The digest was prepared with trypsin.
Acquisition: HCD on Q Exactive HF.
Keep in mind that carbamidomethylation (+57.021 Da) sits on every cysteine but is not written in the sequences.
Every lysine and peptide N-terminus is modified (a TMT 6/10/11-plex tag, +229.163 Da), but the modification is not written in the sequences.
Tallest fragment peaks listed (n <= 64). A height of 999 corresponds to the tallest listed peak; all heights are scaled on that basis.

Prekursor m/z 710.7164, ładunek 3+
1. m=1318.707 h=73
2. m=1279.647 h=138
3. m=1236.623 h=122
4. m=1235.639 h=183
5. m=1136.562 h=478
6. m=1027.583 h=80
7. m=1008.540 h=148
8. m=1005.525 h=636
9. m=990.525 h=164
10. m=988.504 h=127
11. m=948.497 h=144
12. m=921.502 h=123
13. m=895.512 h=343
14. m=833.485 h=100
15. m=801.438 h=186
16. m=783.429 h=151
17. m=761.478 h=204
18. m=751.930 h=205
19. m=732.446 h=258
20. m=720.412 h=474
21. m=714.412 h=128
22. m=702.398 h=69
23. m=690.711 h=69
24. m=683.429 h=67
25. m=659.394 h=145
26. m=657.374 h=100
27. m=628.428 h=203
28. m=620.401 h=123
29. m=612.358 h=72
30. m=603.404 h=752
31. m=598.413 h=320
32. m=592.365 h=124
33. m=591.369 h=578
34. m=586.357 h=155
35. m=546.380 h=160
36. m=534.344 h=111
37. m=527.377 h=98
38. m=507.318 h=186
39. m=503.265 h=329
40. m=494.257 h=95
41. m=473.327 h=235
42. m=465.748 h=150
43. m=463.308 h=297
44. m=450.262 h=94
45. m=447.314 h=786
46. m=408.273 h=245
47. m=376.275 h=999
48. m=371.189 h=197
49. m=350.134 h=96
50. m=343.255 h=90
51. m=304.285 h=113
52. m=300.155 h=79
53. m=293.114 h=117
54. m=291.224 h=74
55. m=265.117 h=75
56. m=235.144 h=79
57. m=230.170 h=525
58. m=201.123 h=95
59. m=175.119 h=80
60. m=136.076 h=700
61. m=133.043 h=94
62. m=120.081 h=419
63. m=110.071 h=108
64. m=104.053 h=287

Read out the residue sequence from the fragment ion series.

The precursor's neutral mass is 2129.127 Da, given m/z 710.7164 and charge 3+.

Starting from water plus a proton (19.018), the y series reads from the C-terminus:
y1 376.275: +357.257 = K(+229.16)
y2 447.314: +71.039 = A
y3 546.380: +99.066 = V
y4 603.404: +57.024 = G
y5 732.446: +129.042 = E
y6 895.512: +163.066 = Y
Interval from the last y ion to the full peptide (MH+): 1234.62 = unidentified residues

b ions: N-terminus first, starting mass one proton (1.007):
b(n) 657.374: +656.367 = unidentified residues
b(n) 714.412: +57.038 = G
b(n) 801.438: +87.026 = S
b(n) 948.497: +147.059 = F
b(n) 1005.525: +57.028 = G
b(n) 1136.562: +131.037 = M
b(n) 1235.639: +99.077 = V

These steps get as far as (656.367 Da)GSFGMVYEGVAK, leaving the gaps open.

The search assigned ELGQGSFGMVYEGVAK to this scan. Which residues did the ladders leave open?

Gap 656.367 -> [+229.1629]-ELGQ (656.370)
Its calculated mass is 2129.123 Da, and the precursor gives 2129.127.

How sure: 98%
Marked peaks:
104.053	imm(M)
120.081	imm(F)
136.076	imm(Y)
230.170	cleaved tag
265.117	int. YE-CO
293.114	int. YE
350.134	int. YEG
376.275	y1
447.314	y2
546.380	y3
603.404	y4
657.374	b4
714.412	b5
732.446	y5
783.429	b6-H2O
801.438	b6
895.512	y6
948.497	b7
988.504	b8-NH3
1005.525	b8
1136.562	b9
1235.639	b10